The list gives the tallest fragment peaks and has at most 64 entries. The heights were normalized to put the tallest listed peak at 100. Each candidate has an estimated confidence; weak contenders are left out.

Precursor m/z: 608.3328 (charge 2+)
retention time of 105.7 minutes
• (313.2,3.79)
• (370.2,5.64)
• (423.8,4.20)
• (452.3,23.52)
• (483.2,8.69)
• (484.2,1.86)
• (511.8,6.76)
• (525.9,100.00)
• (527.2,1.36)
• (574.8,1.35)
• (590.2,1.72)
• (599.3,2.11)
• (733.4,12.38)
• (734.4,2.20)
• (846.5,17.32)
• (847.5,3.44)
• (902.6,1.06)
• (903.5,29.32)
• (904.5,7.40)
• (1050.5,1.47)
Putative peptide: (tmtpro)-EEGILGFF, tentative; or (tmtpro)-EEGLLGFF, tentative
Observed mass: 1214.651 Da
Explained peaks, assuming the first: 313.2: y_2, 370.2: y_3, 483.2: y_4, 484.2: y_4+i, 599.3: precursor-H2O²⁺, 733.4: b_4, 734.4: b_4+i, 846.5: b_5, 847.5: b_5+i, 903.5: b_6, 904.5: b_6+i, 1050.5: b_7

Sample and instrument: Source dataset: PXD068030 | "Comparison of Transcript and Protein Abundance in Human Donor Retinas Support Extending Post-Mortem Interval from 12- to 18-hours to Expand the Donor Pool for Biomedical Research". Taxonomy: Homo sapiens. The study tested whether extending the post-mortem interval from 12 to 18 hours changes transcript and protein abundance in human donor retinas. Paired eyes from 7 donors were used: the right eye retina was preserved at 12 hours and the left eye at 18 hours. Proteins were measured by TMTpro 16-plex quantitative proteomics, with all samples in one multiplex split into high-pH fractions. Experimental condition: material: retina (macular punch inferior to fovea); mixed in multiplex: post-mortem interval 12 h and 18 h, 7 donors; fraction: high pH fraction 24% acetonitrile. Enzyme: trypsin. Setup: Orbitrap Eclipse, CID. Fragment m/z values are accurate only to about 0.5.